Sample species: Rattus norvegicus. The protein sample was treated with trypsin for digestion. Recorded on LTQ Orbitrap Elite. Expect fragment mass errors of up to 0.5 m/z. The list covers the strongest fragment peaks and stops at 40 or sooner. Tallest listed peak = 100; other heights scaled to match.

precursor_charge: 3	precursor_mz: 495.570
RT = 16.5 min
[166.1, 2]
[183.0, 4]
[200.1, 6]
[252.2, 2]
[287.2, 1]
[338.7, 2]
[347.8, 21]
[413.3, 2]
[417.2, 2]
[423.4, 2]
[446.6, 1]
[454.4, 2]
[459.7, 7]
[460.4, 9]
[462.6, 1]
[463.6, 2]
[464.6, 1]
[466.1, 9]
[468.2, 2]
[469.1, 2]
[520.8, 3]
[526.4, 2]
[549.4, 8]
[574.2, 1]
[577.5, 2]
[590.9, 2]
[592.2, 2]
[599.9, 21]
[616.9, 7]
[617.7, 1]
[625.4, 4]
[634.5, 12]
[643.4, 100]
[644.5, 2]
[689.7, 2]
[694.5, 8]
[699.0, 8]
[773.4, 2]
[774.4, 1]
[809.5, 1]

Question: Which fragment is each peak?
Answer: y4 526.4, y6 +PA 694.5, y10^2 520.8, y11^2 +G 549.4, y12^2 +T 599.9, y13^2 +S 643.4, b2 +AQ 200.1, y13-H2O^2 634.5, y14-H2O^3 466.1, b2-NH3 183.0, y10^3 or y6^2 347.8

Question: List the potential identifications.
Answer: AQSTGGSSDPALHEK
Reliability: secure
Other contenders: none close

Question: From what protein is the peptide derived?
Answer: Golgin A3 (Golga3, D3ZLD5), residues 1025 to 1039.

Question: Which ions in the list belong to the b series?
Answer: b2.

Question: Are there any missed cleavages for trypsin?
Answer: There are none.

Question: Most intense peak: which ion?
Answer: The signal at m/z 643.4 is annotated y13^2: the last 13 residues (STGGSSDPALHEK), charge 2+.